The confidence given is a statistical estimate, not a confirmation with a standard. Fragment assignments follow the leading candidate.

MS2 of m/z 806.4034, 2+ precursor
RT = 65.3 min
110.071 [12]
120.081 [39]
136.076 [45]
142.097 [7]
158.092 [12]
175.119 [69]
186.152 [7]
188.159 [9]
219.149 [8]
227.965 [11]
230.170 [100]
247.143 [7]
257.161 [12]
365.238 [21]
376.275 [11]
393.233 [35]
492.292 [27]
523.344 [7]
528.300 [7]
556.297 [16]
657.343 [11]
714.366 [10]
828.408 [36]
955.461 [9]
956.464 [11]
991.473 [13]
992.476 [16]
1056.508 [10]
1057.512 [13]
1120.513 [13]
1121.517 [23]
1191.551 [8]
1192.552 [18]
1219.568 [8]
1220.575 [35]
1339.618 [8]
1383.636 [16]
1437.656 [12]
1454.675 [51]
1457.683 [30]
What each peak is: 230.170 [whole tag]; 175.119 [y1]; 136.076 [imm. Y]; 120.081 [imm. F]; 828.408 [b5]; 393.233 [b1]; 492.292 [y4]; 365.238 [a1]; 556.297 [b2]; 992.476 [b6 isotope]; 1057.512 [y9 isotope]; 991.473 [b6]; 1120.513 [b7]; 257.161 [y2-NH3]; 158.092 [y1-NH3]; 956.464 [y8 isotope]; 657.343 [b3]; 1056.508 [y9]; 714.366 [b4]; 955.461 [y8]; 219.149 [internal FV-CO]; 1191.551 [b8]; 1219.568 [y10]; 247.143 [internal FV]; 528.300 [a2]
Candidates: {"[TMT6plex]-YYTGNYEAFVR": 0.99}
Formula: C73[13C]4H107N16[15N]O21
Monoisotopic mass: 1610.7932 Da
Precursor mass error: -0.6 ppm
Bonds covered: 9 of 10
Source protein: ATP-binding cassette sub-family F member 2 (Dmel\CG9281, Q9VXR5)
Location: 295-305
Organism: Drosophila melanogaster
Order not fixed by the main ion series: F9-V10

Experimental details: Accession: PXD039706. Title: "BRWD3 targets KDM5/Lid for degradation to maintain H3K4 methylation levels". Derived from Drosophila melanogaster. Conditions of this sample: material: embryos; time: 18-24 h after egg laying; extract: anti-HA immunoprecipitation; mixed conditions: BRWD3-HA IP and Oregon-R control IP, 3 replicates each. The digest was prepared with trypsin. Recorded with HCD fragmentation (instrument: Orbitrap Fusion).